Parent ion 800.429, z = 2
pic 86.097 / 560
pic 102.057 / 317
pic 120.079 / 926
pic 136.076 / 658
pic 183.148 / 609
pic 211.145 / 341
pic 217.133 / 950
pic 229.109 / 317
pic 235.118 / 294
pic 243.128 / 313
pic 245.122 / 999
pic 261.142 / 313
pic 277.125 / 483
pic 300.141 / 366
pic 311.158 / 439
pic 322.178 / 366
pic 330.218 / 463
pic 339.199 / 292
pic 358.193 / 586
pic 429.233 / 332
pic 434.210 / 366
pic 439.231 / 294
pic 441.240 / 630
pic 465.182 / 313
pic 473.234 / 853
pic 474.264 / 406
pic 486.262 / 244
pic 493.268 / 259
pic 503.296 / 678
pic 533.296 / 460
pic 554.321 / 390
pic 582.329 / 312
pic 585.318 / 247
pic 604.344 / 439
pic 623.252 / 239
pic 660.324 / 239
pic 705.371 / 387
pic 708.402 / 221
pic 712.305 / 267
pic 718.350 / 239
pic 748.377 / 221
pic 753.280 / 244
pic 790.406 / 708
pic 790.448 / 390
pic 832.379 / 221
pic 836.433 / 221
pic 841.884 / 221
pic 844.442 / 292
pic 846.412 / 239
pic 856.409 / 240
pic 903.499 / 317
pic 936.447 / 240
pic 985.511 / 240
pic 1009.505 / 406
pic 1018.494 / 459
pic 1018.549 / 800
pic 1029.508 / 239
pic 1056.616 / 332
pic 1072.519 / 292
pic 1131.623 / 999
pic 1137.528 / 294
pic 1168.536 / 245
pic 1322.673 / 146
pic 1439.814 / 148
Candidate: [-17.0265]-QLPFIDISVAVATDK (very likely, 90%)
Calculated monoisotopic mass: 1598.8556 Da
Matched intensity: 19%
Backbone bonds with an ion: 5 of 14
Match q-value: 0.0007
From protein: Pyruvate dehydrogenase protein X component, mitochondrial (PDHX, O00330)
Location: 357-371
Species: Homo sapiens
Peaks accounted for:
ion	m/z
y11	1131.623
imm(F)	120.079
y10	1018.549
imm(L/I)	86.097
y5	533.296
b3	322.178
y9	903.499
b5	582.329

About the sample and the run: The sample comes from Homo sapiens. Recorded for this sample: strain: induced pluripotent stem cell line 606A1, passage 46; material: cell lysate. Protease: trypsin. Instrument: TripleTOF 5600.